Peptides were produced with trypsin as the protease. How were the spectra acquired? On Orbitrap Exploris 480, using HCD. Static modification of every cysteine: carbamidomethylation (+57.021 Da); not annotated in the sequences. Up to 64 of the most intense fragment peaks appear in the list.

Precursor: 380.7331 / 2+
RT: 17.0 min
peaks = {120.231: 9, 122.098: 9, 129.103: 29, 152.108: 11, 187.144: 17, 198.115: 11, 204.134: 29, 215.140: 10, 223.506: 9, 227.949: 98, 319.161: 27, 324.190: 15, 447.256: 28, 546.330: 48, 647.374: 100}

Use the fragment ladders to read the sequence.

The neutral mass is 759.452 Da for the 2+ precursor at m/z 380.7331.

y series read C-terminus first; origin at water plus a proton (19.018):
y2 204.134: +185.116 = a gap, perhaps G + K
y3 319.161: +115.027 = D
y4 447.256: +128.095 = K
y5 546.330: +99.074 = V
y6 647.374: +101.044 = T
From the final y ion to the full peptide (MH+): 113.08 = L/I

These singly charged ions give only part of the sequence: LTVKD{185.116}. Read L as L or I.

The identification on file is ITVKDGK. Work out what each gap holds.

GK weighs 185.116, for the gap of 185.116.
Whole peptide: calculated 759.449 Da, measured 759.452.

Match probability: 99%
Fragment ions:
* 129.103 = y1-H2O
* 187.144 = a2
* 204.134 = y2
* 215.140 = b2
* 319.161 = y3
* 324.190 = y6++
* 447.256 = y4
* 546.330 = y5
* 647.374 = y6